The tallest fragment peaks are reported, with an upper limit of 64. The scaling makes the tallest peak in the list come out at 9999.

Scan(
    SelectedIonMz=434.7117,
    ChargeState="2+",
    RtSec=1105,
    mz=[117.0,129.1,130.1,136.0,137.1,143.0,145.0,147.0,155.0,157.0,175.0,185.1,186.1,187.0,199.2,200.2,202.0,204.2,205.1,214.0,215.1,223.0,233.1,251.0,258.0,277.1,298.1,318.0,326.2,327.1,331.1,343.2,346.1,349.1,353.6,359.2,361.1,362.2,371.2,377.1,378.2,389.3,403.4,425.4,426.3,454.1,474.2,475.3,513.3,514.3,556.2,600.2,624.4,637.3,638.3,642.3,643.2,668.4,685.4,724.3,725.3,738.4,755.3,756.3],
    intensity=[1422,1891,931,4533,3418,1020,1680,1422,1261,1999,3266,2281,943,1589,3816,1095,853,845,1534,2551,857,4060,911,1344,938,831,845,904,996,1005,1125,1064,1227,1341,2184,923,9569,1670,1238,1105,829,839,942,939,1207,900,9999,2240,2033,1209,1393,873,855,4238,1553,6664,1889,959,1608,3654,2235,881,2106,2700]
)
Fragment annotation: {"175.0": "y1 +R", "361.1": "y3 +GE", "474.2": "y4 +I", "637.3": "y5 +Y", "724.3": "y6 +S", "145.0": "b2 +GS", "214.0": "b3-H2O", "377.1": "b4-H2O", "117.0": "a2", "136.0": "immonium Y", "362.2": "y3 13C", "475.3": "y4 13C", "638.3": "y5 13C", "725.3": "y6 13C"}
ID: GSSYIGER (firm, 99%)
PTMs: none | Calculated mass: 867.4086 Da | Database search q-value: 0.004 | From protein: Uncharacterized protein YGR266W (YGR266W, P53326) | Species: Saccharomyces cerevisiae | Residues the ladder does not order: G1-S2, G6-E7

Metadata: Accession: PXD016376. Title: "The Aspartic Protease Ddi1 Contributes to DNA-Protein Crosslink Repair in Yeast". The sample was obtained from Saccharomyces cerevisiae. Recorded for this sample: material: chromatin fraction. The proteins had been digested by trypsin. Acquisition details: instrument Orbitrap Fusion, fragmentation HCD. Fragment tolerance: 0.5 m/z.